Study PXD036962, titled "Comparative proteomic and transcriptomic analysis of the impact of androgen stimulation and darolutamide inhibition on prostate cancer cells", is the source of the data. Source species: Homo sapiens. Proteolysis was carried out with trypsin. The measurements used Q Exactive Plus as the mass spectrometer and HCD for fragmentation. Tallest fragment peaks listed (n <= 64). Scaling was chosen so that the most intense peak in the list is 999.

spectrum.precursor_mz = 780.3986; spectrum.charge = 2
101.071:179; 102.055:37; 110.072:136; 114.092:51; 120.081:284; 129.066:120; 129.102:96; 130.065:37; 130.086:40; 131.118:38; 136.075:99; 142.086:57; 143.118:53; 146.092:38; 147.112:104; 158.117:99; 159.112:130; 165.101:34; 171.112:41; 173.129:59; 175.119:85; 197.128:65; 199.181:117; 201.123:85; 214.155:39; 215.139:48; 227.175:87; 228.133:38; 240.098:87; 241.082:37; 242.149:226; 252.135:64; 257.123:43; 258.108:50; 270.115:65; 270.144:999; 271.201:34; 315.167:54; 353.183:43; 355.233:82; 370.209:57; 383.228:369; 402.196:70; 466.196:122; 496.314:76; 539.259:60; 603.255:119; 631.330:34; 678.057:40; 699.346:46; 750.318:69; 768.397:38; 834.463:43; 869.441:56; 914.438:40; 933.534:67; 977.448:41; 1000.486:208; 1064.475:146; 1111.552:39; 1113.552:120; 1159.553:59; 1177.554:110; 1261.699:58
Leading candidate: (fo)-LQLLSNLFHGM(ox)DK (very likely, 85%)
PTMs: formylation on the N-terminus and oxidation on M11; Theoretical neutral mass: 1558.7814 Da; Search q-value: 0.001; Organism: Homo sapiens; Neutral mass: 1558.783 Da; Residues the ladder does not order: N6-L7, G10-D12
Fragment assignments: b2 270.144; b3 383.228; immonium F 120.081; a2 242.149; y9-CH4SO 1000.486; immonium Q 101.071; y9 1064.475; immonium H 110.072; y4 466.196; y5 603.255; internal-LL-CO 199.181; y10 1177.554; y1 147.112; y1-H2O 129.102; internal-LL 227.175; internal-LS 201.123; a3 355.233; b4 496.314; y4-CH4SO 402.196; y6 750.318; b2-H2O 252.135; y5-CH4SO 539.259; internal-LS-CO 173.129; y10-H2O 1159.553; b1 142.086; internal-LSN 315.167; a1 114.092; y8 977.448; y1-NH3 130.086; internal-NL 228.133